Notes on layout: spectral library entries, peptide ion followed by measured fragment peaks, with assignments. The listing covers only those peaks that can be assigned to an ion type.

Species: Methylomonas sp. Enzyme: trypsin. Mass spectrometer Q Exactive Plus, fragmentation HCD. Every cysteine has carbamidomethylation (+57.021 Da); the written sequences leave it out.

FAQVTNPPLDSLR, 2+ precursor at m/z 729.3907
101.072 40 imm. Q
120.081 22 imm. F
158.092 3 y1-NH3
175.119 17 y1
183.113 6 int(VT-H2O)
191.118 15 a2
200.103 11 int(AQ)
200.139 9 int(QV-CO)
201.124 3 int(VT)
216.098 4 int(TN)
219.113 18 b2
228.134 6 int(QV)
299.171 3 int(AQV)
319.177 3 a3
347.171 35 b3
375.235 27 y3
399.231 10 y7²⁺
423.225 5 int(PPLD)
446.240 5 b4
490.262 4 y4
529.279 3 b5-H2O
547.294 3 b5
700.400 15 y6
779.443 5 y7-H2O
780.426 11 y7-NH3
797.452 100 y7
894.471 4 y8-NH3
911.496 27 y8
1012.543 52 y9
1111.610 20 y10
Posterior probability: 99%